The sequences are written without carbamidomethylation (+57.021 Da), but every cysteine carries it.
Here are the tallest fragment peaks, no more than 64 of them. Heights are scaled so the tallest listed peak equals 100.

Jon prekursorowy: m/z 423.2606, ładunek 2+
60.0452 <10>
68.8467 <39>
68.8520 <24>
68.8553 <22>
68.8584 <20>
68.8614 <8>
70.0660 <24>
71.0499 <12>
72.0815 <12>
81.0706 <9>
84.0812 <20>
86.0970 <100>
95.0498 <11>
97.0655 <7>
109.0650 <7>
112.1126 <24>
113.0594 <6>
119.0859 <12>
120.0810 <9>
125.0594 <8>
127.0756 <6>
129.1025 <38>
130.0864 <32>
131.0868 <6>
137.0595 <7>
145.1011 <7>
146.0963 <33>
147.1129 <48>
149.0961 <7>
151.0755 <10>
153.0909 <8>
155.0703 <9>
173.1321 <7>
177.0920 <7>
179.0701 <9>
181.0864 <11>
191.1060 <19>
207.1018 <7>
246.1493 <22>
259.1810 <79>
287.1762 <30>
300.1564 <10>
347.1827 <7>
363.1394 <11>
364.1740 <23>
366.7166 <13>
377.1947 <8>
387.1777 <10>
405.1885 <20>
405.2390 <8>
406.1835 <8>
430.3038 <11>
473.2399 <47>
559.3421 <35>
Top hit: KASDALLK [65%] or other [35%]
Observed mass: 844.507 Da
Assigned peaks: 60.0452 S immonium; 84.0812 K-NH3 immonium; 86.0970 L/I immonium; 129.1025 y1-H2O; 130.0864 y1-NH3; 147.1129 y1; 259.1810 a3; 287.1762 b3; 300.1564 internal DAL; 473.2399 b5; 559.3421 y5

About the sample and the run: The study's record names Homo sapiens and Mus musculus. Recorded for this sample: strain: hiPSC-derived induced neurons; material: induced neurons; time: 3 weeks; extract: postsynaptic density fraction. Digestion: trypsin. Fragmentation by HCD; spectra measured on Q Exactive.